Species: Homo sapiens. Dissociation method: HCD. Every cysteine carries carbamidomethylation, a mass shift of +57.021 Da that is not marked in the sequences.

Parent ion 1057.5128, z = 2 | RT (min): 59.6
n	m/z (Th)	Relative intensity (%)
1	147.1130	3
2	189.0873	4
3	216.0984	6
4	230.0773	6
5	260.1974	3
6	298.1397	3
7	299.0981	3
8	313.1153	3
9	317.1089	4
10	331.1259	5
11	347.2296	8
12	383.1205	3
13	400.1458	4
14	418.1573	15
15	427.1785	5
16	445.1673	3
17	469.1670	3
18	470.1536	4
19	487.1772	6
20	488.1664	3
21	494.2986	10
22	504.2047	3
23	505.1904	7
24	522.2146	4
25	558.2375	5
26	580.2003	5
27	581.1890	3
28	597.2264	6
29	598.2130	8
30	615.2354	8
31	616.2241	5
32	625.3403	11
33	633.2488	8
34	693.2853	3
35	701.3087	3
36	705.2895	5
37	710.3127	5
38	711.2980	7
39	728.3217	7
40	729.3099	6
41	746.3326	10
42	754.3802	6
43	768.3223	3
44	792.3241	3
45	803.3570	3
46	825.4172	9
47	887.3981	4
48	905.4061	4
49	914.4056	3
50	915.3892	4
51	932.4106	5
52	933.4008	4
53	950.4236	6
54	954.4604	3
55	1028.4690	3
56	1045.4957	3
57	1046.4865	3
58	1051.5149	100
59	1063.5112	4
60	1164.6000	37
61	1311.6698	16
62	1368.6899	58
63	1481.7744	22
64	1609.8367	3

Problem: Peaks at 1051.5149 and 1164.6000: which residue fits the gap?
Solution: Delta = 113.0851; match: leucine or isoleucine (L/I) (residue mass 113.0841).

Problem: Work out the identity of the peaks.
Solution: 147.1130 = y1 | 189.0873 = b2 | 216.0984 = internal TN | 230.0773 = internal ND | 260.1974 = y2 | 298.1397 = internal PEA | 299.0981 = internal NDS-H2O | 313.1153 = internal TND-H2O | 317.1089 = internal NDS | 331.1259 = internal TND | 347.2296 = y3 | 400.1458 = b4-H2O | 418.1573 = b4 | 445.1673 = internal NDSQ | 487.1772 = b5-H2O | 488.1664 = b5-NH3 | 494.2986 = y4 | 505.1904 = b5 | 615.2354 = b6-H2O | 616.2241 = b6-NH3 | 625.3403 = y5 | 633.2488 = b6 | 705.2895 = internal PEAEMF | 728.3217 = b7-H2O | 729.3099 = b7-NH3 | 746.3326 = b7 | 754.3802 = y6 | 803.3570 = b8 | 825.4172 = y7 | 932.4106 = b9-H2O | 933.4008 = b9-NH3 | 950.4236 = b9 | 954.4604 = y8 | 1045.4957 = b10-H2O | 1046.4865 = b10-NH3 | 1051.5149 = y9 | 1063.5112 = b10 | 1164.6000 = y10 | 1311.6698 = y11 | 1368.6899 = y12 | 1481.7744 = y13 | 1609.8367 = y14

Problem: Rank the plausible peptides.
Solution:
- STNDSQLGFLPEAEMFSLK: confident, 99%

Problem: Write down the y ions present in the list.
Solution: y1, y2, y3, y4, y5, y6, y7, y8, y9, y10, y11, y12, y13 and y14.

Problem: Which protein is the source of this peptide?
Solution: High affinity cationic amino acid transporter 1 (SLC7A1, P30825), residues 460 to 478.

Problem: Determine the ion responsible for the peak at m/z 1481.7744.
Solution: m/z 1481.7744 = y13; the last 13 residues (LGFLPEAEMFSLK), charge 1+.

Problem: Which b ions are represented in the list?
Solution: b2, b4, b5, b6, b7, b8, b9 and b10.